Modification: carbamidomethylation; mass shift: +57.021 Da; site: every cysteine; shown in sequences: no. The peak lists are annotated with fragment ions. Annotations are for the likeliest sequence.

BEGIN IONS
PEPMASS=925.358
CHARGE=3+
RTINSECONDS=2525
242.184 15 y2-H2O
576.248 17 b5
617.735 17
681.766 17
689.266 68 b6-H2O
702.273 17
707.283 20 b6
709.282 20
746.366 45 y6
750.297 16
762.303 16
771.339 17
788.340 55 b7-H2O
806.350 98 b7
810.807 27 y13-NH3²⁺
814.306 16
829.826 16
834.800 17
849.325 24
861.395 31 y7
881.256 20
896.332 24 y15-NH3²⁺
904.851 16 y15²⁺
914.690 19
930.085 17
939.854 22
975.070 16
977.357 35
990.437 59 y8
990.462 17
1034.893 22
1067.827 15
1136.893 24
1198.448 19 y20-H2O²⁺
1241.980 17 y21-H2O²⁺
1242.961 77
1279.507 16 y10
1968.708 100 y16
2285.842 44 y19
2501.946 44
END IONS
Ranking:
* CISQSMVCNGDQDCEEDNQDELK | 90%
Share of listed intensity explained: 56%
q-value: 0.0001

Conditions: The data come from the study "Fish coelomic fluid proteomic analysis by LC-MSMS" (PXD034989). Digestion was done with trypsin. Data acquired on timsTOF Pro.